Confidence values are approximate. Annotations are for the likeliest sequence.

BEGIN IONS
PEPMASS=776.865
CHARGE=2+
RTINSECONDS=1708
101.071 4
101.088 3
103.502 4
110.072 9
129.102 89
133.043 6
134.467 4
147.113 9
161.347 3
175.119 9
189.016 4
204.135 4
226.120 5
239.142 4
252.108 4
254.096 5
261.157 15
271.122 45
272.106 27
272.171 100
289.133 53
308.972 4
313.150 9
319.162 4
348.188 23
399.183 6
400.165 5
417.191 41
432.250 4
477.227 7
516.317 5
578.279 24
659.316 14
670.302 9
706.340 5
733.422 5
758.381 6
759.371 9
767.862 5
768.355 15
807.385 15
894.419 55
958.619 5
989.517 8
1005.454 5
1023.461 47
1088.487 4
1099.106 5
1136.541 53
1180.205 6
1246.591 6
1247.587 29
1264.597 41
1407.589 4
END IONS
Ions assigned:
147.113,y1 +K
261.157,y2 +N
348.188,y3 +S
477.227,y4 +E
578.279,y5 +T
706.340,y6 +Q
807.385,y7 +T
894.419,y8 +S
1023.461,y9 +E
1136.541,y10 +L
1264.597,y11 +Q
289.133,b2 +C[Carbamidomethyl]K
417.191,b3 +Q
659.316,b5 +LE
129.102,y1-H2O
1005.454,y9-H2O
1246.591,y11-H2O
1247.587,y11-NH3
271.122,b2-H2O
272.106,b2-NH3
399.183,b3-H2O
400.165,b3-NH3
133.043,a1
767.862,precursor-H2O 2+
768.355,precursor-NH3 2+
101.071,Imm-Q
First choice: C[Carbamidomethyl]KQLESTQTESNK
P(correct): 99%
Alternative assignments: none close
Mods: carbamidomethylation on C1
Elemental formula: C61H105N19O26S
Matched intensity: 72%
Bonds covered: 11 of 12
Taxon: Homo sapiens
Observed mass: 1551.715 Da
Residues the ladder does not order: C1-K2

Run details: Sample origin: Homo sapiens. Conditions of this sample: material: cell line; strain: PEO4. The proteins had been digested by trypsin. Fragmented by HCD.